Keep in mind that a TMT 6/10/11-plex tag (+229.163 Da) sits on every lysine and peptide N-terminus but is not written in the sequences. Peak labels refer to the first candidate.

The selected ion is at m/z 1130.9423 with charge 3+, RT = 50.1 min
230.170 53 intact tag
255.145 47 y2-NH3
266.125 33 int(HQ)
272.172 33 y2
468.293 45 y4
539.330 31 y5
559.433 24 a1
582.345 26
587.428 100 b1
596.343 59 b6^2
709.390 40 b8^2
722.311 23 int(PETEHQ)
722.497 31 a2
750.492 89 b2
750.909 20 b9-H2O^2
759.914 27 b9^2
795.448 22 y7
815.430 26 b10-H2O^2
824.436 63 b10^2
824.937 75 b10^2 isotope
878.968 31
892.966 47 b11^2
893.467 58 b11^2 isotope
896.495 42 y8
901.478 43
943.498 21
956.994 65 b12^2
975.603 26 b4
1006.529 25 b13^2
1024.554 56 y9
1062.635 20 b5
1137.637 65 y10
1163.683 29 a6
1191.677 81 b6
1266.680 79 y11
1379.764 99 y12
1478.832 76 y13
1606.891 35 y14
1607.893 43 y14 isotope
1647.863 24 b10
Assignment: KYPQSEPETEHQVIEIQTQQAPVPR (confidence 99%)
PTMs: only the fixed ones | Mass error: +1.9 ppm | Matched intensity: 93% | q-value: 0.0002 | Measured neutral mass: 3389.805 Da | Residues the ladder does not order: P3-Q4, P7-E8, P22-V23, P24-R25

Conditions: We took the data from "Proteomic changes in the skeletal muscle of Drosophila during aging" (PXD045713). Biological source: Drosophila melanogaster. Sample details: run type: fraction series; strain: w1118; material: thorax (skeletal muscle), male; mixed conditions: age 1 week and 8 weeks; fraction: 15. Digestion protease: trypsin. Which instrument and fragmentation? Orbitrap Fusion and HCD.